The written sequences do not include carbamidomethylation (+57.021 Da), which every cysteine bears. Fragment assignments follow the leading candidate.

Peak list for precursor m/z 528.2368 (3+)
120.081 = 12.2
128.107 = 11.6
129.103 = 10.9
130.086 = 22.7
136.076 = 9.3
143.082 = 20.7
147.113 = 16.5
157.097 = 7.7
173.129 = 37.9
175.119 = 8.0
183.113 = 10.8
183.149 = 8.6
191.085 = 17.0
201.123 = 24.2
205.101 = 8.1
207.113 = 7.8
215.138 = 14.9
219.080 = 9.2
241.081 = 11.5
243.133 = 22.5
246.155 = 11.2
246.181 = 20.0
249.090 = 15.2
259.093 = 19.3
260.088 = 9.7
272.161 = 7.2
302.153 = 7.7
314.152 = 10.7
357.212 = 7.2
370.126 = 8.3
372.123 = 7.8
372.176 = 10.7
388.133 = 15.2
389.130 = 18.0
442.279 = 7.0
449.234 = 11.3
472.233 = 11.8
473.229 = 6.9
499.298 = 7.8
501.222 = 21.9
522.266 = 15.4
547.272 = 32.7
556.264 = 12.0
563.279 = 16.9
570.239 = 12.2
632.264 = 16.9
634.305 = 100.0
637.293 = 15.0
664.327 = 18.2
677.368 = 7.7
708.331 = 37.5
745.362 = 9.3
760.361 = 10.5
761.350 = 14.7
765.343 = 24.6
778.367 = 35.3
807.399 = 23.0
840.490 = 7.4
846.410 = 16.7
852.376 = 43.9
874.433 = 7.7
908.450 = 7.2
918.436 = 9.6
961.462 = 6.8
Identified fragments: y1-H2O+ (129.103); y1-NH3+ (130.086); y1+ (147.113); a2+ (215.138); b2+ (243.133); y2+ (246.181); int(SGD) (260.088); y3-H2O+ (357.212); int(EEE-H2O) (370.126); b3+ (372.176); int(EEE) (388.133); int(SGDE) (389.130); y4-NH3+ (473.229); b4+ (501.222); y5+ (547.272); b5+ (632.264); y6+ (634.305); y7+ (765.343); y8+ (852.376)
Candidate: LEEEMVSMSGDEVK [almost certain]
PTMs: none
Molecular formula: C64H107N15O27S2
Calculated mass: 1581.6902 Da
Precursor mass error: -1.0 ppm
Matched intensity: 41%
Bonds covered: 10 of 13
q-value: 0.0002
Order not shown by the fragments: L1-E2, G10-E12
Probable co-eluting peptide: M(ox)TVADFEAR (2+), giving y1+ (175.119); y2+ (246.155); b2+ (249.090); y4+ (522.266); y5+ (637.293); y6+ (708.331); y7+ (807.399); y8+ (908.450)

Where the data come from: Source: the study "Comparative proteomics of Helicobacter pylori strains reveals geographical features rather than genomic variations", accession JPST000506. Conditions of this sample: organism: Helicobacter pylori. The proteins had been digested by trypsin.